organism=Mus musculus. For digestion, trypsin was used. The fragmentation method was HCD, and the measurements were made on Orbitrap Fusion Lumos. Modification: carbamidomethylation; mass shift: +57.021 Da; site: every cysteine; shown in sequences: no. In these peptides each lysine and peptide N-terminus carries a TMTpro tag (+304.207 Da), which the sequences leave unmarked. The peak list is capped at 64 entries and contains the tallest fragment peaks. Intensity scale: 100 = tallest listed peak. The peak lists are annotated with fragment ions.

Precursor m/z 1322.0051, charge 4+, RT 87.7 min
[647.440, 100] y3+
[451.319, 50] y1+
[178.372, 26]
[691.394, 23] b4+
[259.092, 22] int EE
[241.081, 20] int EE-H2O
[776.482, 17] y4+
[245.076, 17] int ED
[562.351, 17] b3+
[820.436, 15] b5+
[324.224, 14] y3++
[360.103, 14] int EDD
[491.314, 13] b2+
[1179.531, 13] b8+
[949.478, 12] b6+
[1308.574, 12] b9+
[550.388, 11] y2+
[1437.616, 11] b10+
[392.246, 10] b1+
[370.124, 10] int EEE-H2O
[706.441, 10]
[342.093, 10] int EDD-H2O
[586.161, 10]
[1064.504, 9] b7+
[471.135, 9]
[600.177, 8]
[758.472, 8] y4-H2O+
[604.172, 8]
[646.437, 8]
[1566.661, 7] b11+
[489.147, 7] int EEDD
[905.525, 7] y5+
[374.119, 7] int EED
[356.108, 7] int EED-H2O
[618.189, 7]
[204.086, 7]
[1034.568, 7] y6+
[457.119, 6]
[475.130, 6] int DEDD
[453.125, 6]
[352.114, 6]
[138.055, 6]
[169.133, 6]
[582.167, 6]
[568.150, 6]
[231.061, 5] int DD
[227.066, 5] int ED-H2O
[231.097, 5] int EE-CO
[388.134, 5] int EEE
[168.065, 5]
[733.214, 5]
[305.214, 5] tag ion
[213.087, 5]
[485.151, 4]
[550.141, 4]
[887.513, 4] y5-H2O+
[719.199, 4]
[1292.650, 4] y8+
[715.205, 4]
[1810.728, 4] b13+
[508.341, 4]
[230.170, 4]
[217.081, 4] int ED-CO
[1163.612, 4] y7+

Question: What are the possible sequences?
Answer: SVAEEEDDEEEDEDDEDEDDEEEDDEDDDEEEEEEEPVK
Assignment confidence: 99%
Not ruled out: none

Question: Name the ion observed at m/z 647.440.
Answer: The ion at m/z 647.440 is y3+, corresponding to the last 3 residues (PVK), charge 1+.